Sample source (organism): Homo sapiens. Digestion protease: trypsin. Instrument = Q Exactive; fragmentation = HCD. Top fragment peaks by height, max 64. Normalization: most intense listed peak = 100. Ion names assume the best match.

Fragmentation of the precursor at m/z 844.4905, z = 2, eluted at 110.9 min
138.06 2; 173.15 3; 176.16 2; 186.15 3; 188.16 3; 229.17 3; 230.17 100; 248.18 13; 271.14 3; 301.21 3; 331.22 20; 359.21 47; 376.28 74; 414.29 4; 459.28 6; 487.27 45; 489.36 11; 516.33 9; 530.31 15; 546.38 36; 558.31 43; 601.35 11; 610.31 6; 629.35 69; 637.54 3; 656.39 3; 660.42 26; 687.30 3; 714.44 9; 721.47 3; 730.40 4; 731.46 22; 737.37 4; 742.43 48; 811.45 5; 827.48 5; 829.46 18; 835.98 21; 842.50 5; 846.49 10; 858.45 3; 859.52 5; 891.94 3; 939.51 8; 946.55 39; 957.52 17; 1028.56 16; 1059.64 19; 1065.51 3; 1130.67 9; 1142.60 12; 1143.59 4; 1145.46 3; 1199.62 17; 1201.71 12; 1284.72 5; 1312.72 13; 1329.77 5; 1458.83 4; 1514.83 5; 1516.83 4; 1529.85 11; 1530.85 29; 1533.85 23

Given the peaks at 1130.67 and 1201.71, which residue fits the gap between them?
Spacing 71.04 -> alanine (A), residue mass 71.04.

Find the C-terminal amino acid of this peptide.
That is lysine (K).

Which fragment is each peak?
376.28 [y1 +K[TMT6plex]]; 489.36 [y2 +I]; 546.38 [y3 +G]; 660.42 [y4 +N]; 731.46 [y5 +A]; 859.52 [y6 +Q]; 946.55 [y7 +S]; 1059.64 [y8 +L]; 1130.67 [y9 +A]; 1201.71 [y10 +A]; 1329.77 [y11 +Q]; 359.21 [b1 +[TMT6plex]-E]; 487.27 [b2 +Q]; 558.31 [b3 +A]; 629.35 [b4 +A]; 742.43 [b5 +L]; 829.46 [b6 +S]; 957.52 [b7 +Q]; 1028.56 [b8 +A]; 1142.60 [b9 +N]; 1199.62 [b10 +G]; 1312.72 [b11 +I]; 714.44 [y5-NH3]; 842.50 [y6-NH3]; 811.45 [b6-H2O]; 939.51 [b7-H2O]; 331.22 [a1]; 459.28 [a2]; 601.35 [a4]; 1284.72 [a11]; 835.98 [parent-NH3^2]; 271.14 [int(QAA)]; 230.17 [cleaved tag]

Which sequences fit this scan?
[TMT6plex]-EQAALSQANGIK[TMT6plex] (confidence 0.99)

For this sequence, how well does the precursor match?
The deviation from the calculated m/z of 844.4908 is -0.3 ppm.